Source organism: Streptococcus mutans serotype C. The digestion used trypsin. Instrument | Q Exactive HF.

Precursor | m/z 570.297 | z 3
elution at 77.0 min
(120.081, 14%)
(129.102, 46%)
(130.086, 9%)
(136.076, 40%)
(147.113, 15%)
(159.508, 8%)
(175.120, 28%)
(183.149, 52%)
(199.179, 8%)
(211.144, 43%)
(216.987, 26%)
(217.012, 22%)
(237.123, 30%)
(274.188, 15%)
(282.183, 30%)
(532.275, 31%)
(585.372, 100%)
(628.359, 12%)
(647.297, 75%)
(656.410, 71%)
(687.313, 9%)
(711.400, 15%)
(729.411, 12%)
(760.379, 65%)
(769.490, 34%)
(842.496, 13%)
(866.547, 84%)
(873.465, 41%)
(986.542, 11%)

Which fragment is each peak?
ion	m/z
y1 +R	175.120
y2 +V	274.188
y4 +EE	532.275
y5 +D	647.297
y6 +I	760.379
y7 +L	873.465
y8 +L	986.542
a2	237.123
immonium Y	136.076

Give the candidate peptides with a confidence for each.
TYSAQTALLIDEEVR
Certainty: very strong

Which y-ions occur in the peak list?
y1, y2, y4, y5, y6, y7 and y8.